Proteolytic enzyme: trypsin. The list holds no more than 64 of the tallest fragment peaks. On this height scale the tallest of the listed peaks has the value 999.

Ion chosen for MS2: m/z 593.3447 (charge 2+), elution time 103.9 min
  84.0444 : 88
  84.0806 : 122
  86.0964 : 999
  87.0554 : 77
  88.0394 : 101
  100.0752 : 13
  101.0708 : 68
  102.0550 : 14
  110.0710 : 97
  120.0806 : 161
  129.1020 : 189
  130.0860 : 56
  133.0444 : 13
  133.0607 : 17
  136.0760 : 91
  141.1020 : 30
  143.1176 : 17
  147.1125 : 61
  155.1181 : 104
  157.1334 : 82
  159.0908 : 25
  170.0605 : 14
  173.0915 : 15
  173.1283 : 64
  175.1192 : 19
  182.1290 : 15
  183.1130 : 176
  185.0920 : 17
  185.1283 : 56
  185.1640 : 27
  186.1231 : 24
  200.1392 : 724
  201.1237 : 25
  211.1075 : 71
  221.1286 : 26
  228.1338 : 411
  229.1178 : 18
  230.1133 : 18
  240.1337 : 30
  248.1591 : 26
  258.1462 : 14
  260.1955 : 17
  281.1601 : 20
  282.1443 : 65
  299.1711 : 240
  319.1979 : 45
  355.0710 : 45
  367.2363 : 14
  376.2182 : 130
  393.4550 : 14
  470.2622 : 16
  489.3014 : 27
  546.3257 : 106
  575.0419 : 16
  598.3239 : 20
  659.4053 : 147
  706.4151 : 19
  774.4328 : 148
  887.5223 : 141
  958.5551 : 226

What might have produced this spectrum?
NLALDLGLGATK
Confidence: 0.99

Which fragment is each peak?
- L/I immonium, 86.0964
- a2, 200.1392
- b2, 228.1338
- b3, 299.1711
- y10, 958.5551
- y1-H2O, 129.1020
- y8, 774.4328
- y7, 659.4053
- y9, 887.5223
- y4, 376.2182
- K-NH3 immonium, 84.0806
- y6, 546.3257
- D immonium, 88.0394
- internal LA-CO, 157.1334
- a1, 87.0554
- b2-NH3, 211.1075
- b3-NH3, 282.1443
- y1, 147.1125
- internal LA, 185.1283
- y1-NH3, 130.0860
- y3, 319.1979
- y5, 489.3014
- y2, 248.1591
- internal LD-CO, 201.1237
- b3-H2O, 281.1601
- internal LD, 229.1178
- internal GAT, 230.1133
- internal AT, 173.0915

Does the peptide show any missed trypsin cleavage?
None present.